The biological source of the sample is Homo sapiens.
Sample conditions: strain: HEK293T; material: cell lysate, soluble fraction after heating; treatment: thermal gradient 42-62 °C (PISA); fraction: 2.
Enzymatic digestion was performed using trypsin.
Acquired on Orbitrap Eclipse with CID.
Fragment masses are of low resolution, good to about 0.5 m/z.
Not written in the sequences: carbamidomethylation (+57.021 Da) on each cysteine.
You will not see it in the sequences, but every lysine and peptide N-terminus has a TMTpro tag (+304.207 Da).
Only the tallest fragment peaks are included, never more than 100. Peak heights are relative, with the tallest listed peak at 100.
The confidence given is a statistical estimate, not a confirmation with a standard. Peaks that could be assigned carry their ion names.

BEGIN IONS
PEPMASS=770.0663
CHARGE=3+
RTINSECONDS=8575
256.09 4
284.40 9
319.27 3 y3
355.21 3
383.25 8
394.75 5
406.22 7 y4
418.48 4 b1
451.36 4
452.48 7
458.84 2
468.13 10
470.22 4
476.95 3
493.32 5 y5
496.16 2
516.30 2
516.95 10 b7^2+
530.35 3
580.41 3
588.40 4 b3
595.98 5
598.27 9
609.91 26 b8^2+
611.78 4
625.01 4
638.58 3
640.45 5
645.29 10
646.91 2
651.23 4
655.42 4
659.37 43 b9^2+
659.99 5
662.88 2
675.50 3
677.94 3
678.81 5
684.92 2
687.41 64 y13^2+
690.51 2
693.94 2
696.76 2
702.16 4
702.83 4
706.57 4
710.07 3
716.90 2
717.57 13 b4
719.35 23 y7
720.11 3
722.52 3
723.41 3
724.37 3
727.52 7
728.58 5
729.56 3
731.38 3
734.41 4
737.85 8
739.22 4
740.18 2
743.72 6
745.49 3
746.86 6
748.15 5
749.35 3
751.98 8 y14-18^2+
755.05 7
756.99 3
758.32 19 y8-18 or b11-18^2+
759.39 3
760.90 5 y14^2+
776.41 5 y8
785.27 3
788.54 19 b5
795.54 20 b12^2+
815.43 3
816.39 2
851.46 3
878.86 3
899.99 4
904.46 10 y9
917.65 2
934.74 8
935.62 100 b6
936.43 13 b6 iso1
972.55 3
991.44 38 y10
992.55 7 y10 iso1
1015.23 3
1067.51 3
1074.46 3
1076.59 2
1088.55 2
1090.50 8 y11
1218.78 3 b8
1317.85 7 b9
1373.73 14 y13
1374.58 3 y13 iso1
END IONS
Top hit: LVAEAFPWVSQGPESSGSR
Estimated probability: 0.99
Competing matches: nothing close
PTMs: only the fixed ones; Calculated monoisotopic mass: 2307.1820 Da; Error: -2.1 ppm; Bonds covered: 14 of 18; From protein: Molybdenum cofactor sulfurase (MOCOS, Q96EN8); Protein positions: 126-144